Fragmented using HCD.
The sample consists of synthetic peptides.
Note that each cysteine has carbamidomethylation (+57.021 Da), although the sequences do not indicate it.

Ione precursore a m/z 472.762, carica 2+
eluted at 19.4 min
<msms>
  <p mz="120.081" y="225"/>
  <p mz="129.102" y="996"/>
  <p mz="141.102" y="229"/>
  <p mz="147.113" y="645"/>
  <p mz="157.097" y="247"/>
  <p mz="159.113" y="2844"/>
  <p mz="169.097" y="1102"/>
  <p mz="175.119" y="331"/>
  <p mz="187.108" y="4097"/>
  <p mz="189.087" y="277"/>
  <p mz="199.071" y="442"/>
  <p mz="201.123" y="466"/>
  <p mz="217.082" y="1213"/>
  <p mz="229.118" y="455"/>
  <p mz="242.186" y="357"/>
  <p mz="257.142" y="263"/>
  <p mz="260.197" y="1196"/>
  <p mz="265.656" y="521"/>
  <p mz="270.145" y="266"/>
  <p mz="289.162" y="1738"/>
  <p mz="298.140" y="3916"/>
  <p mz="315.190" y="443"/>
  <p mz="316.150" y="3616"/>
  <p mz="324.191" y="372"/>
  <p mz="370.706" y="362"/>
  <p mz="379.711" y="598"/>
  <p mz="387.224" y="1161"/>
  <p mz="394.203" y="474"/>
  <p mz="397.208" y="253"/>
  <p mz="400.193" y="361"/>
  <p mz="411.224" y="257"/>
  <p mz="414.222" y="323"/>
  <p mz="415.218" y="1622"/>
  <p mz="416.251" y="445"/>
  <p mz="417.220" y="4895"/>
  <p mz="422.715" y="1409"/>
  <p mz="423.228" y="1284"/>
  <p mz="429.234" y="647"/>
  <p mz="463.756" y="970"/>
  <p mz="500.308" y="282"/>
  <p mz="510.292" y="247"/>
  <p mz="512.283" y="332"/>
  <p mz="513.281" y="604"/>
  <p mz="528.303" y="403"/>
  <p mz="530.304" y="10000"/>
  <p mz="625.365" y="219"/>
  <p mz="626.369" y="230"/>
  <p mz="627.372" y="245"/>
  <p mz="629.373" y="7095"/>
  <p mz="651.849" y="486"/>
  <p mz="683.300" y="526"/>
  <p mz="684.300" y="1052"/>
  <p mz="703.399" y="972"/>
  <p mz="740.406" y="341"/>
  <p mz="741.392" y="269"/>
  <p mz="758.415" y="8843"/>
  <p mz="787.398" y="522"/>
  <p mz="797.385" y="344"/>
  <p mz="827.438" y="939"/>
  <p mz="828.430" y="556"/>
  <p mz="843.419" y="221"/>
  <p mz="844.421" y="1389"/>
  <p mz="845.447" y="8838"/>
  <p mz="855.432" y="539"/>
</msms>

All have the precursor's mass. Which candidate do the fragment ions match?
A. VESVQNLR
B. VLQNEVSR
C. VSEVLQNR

VSEVLQNR, choice C. Tally of matched b and y ions: 10 for A, 3 for B and 15 for C.

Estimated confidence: near certain
Ions assigned: 530.304 -> y4+ | 758.415 -> y6+ | 845.447 -> y7+ | 629.373 -> y5+ | 417.220 -> y3+ | 187.108 -> b2+ | 298.140 -> b3-H2O+ | 316.150 -> b3+ | 159.113 -> a2+ | 289.162 -> y2+ | 415.218 -> b4+ | 423.228 -> y7++ | 217.082 -> int(SE) | 387.224 -> a4+ | 169.097 -> b2-H2O+ | 463.756 -> p-H2O++ | 827.438 -> y7-H2O+ | 429.234 -> int(SEVL) | 513.281 -> y4-NH3+ | 379.711 -> y6++ | 265.656 -> y4++ | 201.123 -> int(EV-CO) | 229.118 -> int(EV) | 315.190 -> y5++ | 199.071 -> int(SE-H2O) | 528.303 -> b5+ | 370.706 -> y6-H2O++ | 400.193 -> y3-NH3+ | 740.406 -> y6-H2O+ | 175.119 -> y1+ | 414.222 -> y7-H2O++ | 500.308 -> a5+ | 189.087 -> int(SE-CO) | 741.392 -> y6-NH3+ | 257.142 -> y4-NH3++ | 397.208 -> b4-H2O+ | 510.292 -> b5-H2O+